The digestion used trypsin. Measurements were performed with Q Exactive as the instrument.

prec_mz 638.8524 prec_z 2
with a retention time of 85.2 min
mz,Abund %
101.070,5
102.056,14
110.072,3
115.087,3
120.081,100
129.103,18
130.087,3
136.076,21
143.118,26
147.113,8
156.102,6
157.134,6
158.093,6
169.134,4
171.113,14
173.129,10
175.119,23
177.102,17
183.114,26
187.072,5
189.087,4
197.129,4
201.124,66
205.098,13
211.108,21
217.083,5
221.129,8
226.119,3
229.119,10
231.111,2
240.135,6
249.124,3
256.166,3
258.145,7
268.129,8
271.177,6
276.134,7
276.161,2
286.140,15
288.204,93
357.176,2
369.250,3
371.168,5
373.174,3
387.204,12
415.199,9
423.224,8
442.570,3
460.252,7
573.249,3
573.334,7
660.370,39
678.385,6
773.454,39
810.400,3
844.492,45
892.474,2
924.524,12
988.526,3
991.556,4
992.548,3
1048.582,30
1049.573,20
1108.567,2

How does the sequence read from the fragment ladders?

Precursor: m/z 638.8524; charge: 2+; neutral mass: 1275.690 Da.

y series (read from the C-terminus; start 19.018, water plus a proton):
y1 175.119: +156.101 = R
y2 288.204: +113.085 = L/I
y4 460.252: +172.048 = a gap consistent with D + G
y5 573.334: +113.082 = L/I
y6 660.370: +87.036 = S
y7 773.454: +113.084 = L/I
y8 844.492: +71.038 = A
y9 991.556: +147.064 = F
y10 1048.582: +57.026 = G
The whole peptide (MH+) lies 228.12 above the last y ion, matching a gap consistent with D + L/I, or E + V

The b series goes from the N-terminus, and its starting value is a proton (1.007):
b2 229.119: +228.112 = a gap consistent with D + L/I, or E + V, or M + P
b3 286.140: +57.021 = G

Sequence with mass gaps: <gap 228.112>GFALSL<gap 172.048>LR. L is written for L/I.

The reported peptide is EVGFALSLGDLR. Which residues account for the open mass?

The gap of 228.112 is EV, calculated 228.111.
The gap of 172.048 is GD, calculated 172.048.
Its calculated mass is 1275.682 Da, and the precursor gives 1275.690.

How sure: high, 99%
Annotated peaks: 175.119: y1, 288.204: y2, 460.252: y4, 573.334: y5, 660.370: y6, 773.454: y7, 844.492: y8, 991.556: y9, 1048.582: y10, 229.119: b2, 286.140: b3, 158.093: y1-NH3, 271.177: y2-NH3, 211.108: b2-H2O, 268.129: b3-H2O, 415.199: b4-H2O, 102.056: a1, 201.124: a2, 258.145: a3, 143.118: int(LG-CO), 171.113: int(LG), 177.102: int(GF-CO), 205.098: int(GF), 276.134: int(GFA), 373.174: int(SLGD), 120.081: F immonium